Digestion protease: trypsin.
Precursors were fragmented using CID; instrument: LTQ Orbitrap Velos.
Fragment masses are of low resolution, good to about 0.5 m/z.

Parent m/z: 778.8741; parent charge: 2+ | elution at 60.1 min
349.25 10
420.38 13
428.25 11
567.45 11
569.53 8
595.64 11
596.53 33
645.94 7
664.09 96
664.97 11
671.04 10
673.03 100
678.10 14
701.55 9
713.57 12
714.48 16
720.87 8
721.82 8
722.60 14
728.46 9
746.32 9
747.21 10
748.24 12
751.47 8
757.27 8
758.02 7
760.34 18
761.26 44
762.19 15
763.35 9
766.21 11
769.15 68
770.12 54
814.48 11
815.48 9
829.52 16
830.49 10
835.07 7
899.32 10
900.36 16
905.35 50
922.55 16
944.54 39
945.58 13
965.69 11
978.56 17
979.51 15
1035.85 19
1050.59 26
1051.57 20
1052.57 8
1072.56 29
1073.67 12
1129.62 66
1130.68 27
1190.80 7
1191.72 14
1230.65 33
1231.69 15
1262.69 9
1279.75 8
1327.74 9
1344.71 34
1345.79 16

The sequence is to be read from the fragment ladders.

The precursor has m/z 778.8741 and charge 2+, which gives a neutral mass of 1555.734 Da.

Reading from the C-terminal end, the y series starts at water plus a proton (19.018):
y(n) 349.25: +330.23 = a stretch of undetermined residues
y(n) 420.38: +71.13 = A
y(n) 567.45: +147.07 = F
y(n) 714.48: +147.03 = F
y(n) 829.52: +115.04 = D
y(n) 944.54: +115.02 = D
y(n) 1072.56: +128.02 = K/Q
y(n) 1129.62: +57.06 = G
y(n) 1230.65: +101.03 = T
y(n) 1344.71: +114.06 = N
The whole peptide (MH+) lies 212.03 above the last y ion, matching a gap that could be D + P, or L/I + V

From a start of one proton (1.007), the b ions read from the N-terminal end:
b(n) 428.25: +427.24 = a stretch of undetermined residues
b(n) 728.46: +300.21 = a gap that could be H + Y, or N + W
b(n) 1279.75: +551.29 = a stretch of undetermined residues
Going from the last b ion to the whole peptide (MH+ minus water): 258.98 = a gap that could be C + R, or K/Q + M

From b 1279.75, y 349.25 and the neutral mass: 71.25 = A

Reading, N- to C-terminus: {212.03}NTG(K/Q)DDFFAA{258.98} (unresolved stretches are given as masses).

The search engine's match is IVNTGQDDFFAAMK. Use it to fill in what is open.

Gap 212.03 -> IV (212.152)
Gap 258.98 -> MK (259.135)
Calculated mass 1555.734 Da; observed 1555.734 Da.

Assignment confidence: firm
Explained peaks:
349.25: y3
420.38: y4
567.45: y5
714.48: y6
829.52: y7
944.54: y8
1072.56: y9
1129.62: y10
1230.65: y11
1344.71: y12
673.03: y12(2+)
722.60: y13(2+)
428.25: b4
728.46: b7
1279.75: b12
664.09: y12-H2O(2+)
1190.80: b11-H2O
1191.72: b11-NH3
1262.69: b12-NH3
830.49: y7 M+1
945.58: y8 M+1
1073.67: y9 M+1
1130.68: y10 M+1
1231.69: y11 M+1
1345.79: y12 M+1